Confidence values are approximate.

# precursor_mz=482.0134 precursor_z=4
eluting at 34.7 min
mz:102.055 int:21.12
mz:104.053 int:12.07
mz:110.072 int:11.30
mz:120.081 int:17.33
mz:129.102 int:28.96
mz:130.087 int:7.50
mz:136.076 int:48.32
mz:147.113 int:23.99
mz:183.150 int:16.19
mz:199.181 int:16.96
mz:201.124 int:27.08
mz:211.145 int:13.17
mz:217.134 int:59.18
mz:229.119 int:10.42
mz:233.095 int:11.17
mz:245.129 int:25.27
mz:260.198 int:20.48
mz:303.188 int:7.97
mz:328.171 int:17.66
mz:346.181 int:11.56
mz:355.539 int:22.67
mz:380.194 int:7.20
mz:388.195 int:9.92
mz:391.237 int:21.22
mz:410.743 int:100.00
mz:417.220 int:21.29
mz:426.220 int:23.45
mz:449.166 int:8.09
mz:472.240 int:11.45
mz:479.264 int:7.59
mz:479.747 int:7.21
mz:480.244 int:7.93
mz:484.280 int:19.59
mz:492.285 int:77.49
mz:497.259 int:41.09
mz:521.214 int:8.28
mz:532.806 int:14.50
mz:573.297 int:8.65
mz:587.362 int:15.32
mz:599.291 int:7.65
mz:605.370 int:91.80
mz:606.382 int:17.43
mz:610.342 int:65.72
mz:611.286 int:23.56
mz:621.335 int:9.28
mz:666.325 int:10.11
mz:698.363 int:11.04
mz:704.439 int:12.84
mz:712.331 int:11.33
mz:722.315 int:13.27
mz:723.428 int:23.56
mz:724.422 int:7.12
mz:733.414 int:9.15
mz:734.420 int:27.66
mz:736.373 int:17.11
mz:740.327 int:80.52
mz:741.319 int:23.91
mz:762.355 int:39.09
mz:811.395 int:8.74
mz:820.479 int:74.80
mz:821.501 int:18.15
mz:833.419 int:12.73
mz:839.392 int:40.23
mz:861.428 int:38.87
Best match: YGYHLAGVPFPLLAHNR
Estimated confidence: firm, 99%
Also possible: none found
Mods: none
Monoisotopic mass: 1924.0108 Da
Precursor error: +7.1 ppm
Share of listed intensity explained: 37%
Species: Cellulophaga lytica
Residues the ladder does not order: Y1-H4, L5-G7, H15-R17
Ion assignments:
426.220 y(3)
497.259 y(4)
610.342 y(5)
723.428 y(6)
820.479 y(7)
410.743 y(7)^2+
484.280 y(8)^2+
532.806 y(9)^2+
355.539 y(9)^3+
521.214 b(4)
762.355 b(7)
861.428 b(8)
479.747 b(9)^2+
110.072 immonium H
120.081 immonium F
136.076 immonium Y
480.244 b(9)^2+ iso1

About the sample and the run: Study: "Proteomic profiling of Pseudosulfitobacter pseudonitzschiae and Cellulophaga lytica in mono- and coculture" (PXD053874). The study's record names Cellulophaga lytica and Pseudosulfitobacter pseudonitzschiae. The peptides result from digestion with trypsin. The instrument in this experiment was Orbitrap Exploris 480; ions were fragmented by HCD.